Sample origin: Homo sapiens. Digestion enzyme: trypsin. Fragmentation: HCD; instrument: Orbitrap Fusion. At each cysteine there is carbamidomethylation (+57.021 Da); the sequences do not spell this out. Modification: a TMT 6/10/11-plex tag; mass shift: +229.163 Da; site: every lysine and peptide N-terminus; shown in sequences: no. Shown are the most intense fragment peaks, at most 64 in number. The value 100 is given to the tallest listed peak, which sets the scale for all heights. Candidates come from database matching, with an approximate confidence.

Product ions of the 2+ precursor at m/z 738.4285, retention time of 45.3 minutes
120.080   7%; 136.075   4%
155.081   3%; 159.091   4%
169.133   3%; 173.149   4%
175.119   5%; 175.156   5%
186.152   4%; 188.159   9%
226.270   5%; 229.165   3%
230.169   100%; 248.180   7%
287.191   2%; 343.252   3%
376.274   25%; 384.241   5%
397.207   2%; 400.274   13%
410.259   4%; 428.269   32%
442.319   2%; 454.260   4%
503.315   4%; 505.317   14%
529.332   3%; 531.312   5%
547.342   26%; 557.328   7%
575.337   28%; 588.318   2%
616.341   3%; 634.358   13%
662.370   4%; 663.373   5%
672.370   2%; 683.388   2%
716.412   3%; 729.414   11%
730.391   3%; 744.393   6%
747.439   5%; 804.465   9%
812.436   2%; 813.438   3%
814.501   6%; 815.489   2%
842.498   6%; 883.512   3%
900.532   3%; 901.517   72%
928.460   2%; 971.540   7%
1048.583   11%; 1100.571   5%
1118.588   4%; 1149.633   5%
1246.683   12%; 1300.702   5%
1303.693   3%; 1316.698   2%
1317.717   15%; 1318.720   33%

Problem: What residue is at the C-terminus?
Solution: Lysine (K)

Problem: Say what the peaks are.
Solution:
y1 376.274
y2 505.317
y3 634.358
y4 747.439
y5 804.465
y6 901.517
y7 1048.583
y8 1149.633
b2 428.269
b3 575.337
b5 729.414
b6 842.498
b7 971.540
b8 1100.571
y6-H2O 883.512
b2-H2O 410.259
b3-H2O 557.328
a2 400.274
a3 547.342
a6 814.501
internal PG 155.081
internal PGIE 397.207
imm(F) 120.080
tag ion 230.169

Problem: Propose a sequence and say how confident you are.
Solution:
- PTFPGIEEK (99%)

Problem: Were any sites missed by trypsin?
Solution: The peptide contains none.